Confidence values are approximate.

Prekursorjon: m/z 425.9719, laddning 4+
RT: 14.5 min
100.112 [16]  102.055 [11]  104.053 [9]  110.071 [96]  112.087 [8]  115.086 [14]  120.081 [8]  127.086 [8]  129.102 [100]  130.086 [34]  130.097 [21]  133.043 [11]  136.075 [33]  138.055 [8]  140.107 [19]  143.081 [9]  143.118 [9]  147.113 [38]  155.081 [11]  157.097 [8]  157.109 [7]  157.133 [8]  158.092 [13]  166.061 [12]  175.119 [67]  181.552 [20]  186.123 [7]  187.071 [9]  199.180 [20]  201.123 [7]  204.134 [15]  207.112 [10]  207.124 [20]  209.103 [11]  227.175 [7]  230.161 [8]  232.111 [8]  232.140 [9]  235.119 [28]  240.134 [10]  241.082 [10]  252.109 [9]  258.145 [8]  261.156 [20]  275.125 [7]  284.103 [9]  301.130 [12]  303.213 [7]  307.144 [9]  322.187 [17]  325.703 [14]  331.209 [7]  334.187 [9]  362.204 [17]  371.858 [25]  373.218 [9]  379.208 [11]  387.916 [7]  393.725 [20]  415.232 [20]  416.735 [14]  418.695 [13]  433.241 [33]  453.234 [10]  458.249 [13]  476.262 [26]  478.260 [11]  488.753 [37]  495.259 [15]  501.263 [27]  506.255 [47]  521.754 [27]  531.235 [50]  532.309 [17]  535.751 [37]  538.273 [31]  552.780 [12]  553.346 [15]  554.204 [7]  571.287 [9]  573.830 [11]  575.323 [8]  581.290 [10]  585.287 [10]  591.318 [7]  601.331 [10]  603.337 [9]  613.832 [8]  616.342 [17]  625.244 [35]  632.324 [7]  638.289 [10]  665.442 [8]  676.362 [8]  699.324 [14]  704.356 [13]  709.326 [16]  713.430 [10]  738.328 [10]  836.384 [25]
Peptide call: MRQDPAHPHVVATGGK
Conf.: confident, 99%
Not ruled out: none
Mods: none
Share of listed intensity explained: 34%
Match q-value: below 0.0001
From protein: WD repeat-containing protein 74 (WDR74, Q6RFH5)
Protein's organism: Homo sapiens
Precursor neutral mass: 1699.858 Da
Order not fixed by the main ion series: M1-D4, P5-A6, P8-H9
Annotation: 104.05 (immonium M), 110.07 (immonium H), 112.09 (immonium R-17), 129.10 (y1-18), 130.09 (y1-17), 147.11 (y1), 186.12 (y2-18), 204.13 (y2), 258.15 (y6-17(2+)), 261.16 (y3), 334.19 (int PHV), 362.20 (y4), 415.23 (y5-18), 418.70 (b7(2+)), 433.24 (y5), 531.24 (b4), 532.31 (y6), 535.75 (b9(2+)), 585.29 (b10(2+)), 699.32 (b6), 836.38 (b7)

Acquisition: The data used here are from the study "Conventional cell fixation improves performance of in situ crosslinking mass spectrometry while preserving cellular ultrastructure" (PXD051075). Species in the dataset: Escherichia coli and Homo sapiens. Recorded for this sample: strain: A549; material: cells; treatment: 4% formaldehyde fixation; dose: 1 mM labeling reagent; time: 30 min labeling; medium: Ham's F-12K with 10% FBS. The protease used was trypsin. MS instrument: Orbitrap Eclipse | fragmentation: HCD.